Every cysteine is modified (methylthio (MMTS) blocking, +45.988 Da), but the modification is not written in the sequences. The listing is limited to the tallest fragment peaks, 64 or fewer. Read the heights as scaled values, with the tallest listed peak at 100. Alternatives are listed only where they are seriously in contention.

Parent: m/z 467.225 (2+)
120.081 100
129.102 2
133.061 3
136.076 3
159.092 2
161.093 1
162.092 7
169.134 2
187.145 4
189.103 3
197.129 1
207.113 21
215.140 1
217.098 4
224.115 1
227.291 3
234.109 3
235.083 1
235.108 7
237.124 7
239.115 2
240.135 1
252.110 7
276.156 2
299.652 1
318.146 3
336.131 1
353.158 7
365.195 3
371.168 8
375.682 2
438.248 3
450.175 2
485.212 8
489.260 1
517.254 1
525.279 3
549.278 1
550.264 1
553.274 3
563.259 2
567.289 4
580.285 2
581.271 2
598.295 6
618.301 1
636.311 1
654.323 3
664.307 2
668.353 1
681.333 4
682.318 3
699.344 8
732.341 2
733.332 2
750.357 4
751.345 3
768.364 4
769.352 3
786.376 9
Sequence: FSTLNHTN
Confidence: confident, 99%
Competing matches: -
Mods: none
Formula: C40H60N12O14
Monoisotopic mass: 932.4352 Da
Intensity explained: 73%
Bond coverage: 7 of 7
Precursor neutral mass: 932.435 Da
Termini: one end was not made by the enzyme
Peak labels: {"120.081": "F immonium", "207.113": "a2", "786.376": "y7", "485.212": "y4", "699.344": "y6", "371.168": "y3", "235.108": "b2", "353.158": "y3-H2O", "252.110": "int(NH)", "598.295": "y5", "768.364": "y7-H2O", "187.145": "int(TL-CO)", "217.098": "b2-H2O", "681.333": "y6-H2O", "318.146": "b3-H2O", "769.352": "y7-NH3", "133.061": "y1", "234.109": "y2", "365.195": "int(LNH)", "239.115": "int(HT)", "580.285": "y5-H2O", "581.271": "y5-NH3", "224.115": "int(NH-CO)", "215.140": "int(TL)", "299.652": "y5²⁺", "197.129": "int(TL-H2O)"}

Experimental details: Origin (species): Arabidopsis thaliana. Conditions of this sample: strain: Col-0; material: seedlings, 7-day-old; extract: streptavidin pull-down of biotinylated proteins, on-bead trypsin digest. Enzyme: trypsin. Mass spectrometer Orbitrap Exploris 480, fragmentation HCD.